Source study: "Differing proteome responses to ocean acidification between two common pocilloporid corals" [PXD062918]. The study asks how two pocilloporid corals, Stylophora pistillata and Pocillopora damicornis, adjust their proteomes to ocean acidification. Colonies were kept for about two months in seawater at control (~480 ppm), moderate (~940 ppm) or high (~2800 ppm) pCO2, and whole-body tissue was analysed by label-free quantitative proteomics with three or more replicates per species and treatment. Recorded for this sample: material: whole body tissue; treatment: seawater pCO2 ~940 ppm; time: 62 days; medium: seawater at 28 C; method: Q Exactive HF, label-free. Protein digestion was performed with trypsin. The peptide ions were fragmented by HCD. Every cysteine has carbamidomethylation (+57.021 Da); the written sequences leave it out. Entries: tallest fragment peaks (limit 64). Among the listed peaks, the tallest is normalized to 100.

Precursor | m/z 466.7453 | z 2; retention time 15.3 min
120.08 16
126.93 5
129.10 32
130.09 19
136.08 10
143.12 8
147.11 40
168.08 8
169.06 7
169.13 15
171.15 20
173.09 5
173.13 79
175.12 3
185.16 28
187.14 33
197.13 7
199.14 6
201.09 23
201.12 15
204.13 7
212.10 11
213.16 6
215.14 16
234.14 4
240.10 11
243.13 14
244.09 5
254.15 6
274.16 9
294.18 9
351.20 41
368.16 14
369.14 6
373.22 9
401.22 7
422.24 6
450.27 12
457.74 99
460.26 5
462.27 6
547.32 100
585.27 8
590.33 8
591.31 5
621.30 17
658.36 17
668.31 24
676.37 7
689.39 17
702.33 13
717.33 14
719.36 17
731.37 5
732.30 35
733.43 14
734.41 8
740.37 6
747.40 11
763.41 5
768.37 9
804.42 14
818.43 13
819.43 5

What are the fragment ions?
147.11 (y1 +K), 294.18 (y2 +F), 351.20 (y3 +G), 450.27 (y4 +V), 547.32 (y5 +P), 274.16 (y5++), 676.37 (y6 +E), 747.40 (y7 +A), 804.42 (y8 +G), 129.10 (y1-H2O), 130.09 (y1-NH3), 658.36 (y6-H2O), 168.08 (b2-H2O), 169.06 (b2-NH3), 240.10 (b3-NH3), 368.16 (b4-H2O), 369.14 (b4-NH3), 621.30 (b7-H2O), 768.37 (b8-H2O), 457.74 (prec-H2O++), 169.13 (internal PV-CO), 173.09 (internal AE-CO), 197.13 (internal PV), 201.09 (internal AE), 254.15 (internal PVG), 401.22 (internal PVGF), 120.08 (F immonium)

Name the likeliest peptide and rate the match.
QGAEPVGFK
Certainty: very high, 99%